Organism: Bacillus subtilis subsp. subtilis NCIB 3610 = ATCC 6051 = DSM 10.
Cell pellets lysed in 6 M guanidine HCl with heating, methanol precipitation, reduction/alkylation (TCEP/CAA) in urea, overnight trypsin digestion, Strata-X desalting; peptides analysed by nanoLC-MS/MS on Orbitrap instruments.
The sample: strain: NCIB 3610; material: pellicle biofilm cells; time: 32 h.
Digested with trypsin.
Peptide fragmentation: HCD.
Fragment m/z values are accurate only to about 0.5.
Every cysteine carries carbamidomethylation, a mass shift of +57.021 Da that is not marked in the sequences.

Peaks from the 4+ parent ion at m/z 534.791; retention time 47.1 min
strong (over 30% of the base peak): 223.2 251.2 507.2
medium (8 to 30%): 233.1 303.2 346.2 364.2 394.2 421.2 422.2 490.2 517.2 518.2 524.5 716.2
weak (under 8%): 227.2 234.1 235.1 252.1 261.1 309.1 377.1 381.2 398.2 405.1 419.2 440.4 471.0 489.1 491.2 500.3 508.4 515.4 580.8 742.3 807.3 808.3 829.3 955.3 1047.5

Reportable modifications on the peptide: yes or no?
No reportable modification.

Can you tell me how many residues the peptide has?
A total of 19 residues.

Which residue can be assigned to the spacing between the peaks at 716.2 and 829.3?
The observed gap, 113.1, agrees with the residue mass of leucine or isoleucine (L/I), 113.1.

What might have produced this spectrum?
KVQDMGGLFIPAHIFTPHK
Confidence: confident

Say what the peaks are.
y3 +PHK	381.2
y6 +IFT	742.3
y9 +PAH	1047.5
y9(2+)	524.5
y10(2+) +I	580.8
b4	471.0
b7 +MGG	716.2
b8 +L	829.3
y3-NH3	364.2
y9-H2O(2+)	515.4

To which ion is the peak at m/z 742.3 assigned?
m/z 742.3 = y6; the last 6 residues (IFTPHK), charge 1+.

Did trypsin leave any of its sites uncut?
The missed-cleavage count is 1, with no cut after K1.

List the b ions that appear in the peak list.
b4, b7 and b8.

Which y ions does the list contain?
y3, y6, y9 and y10.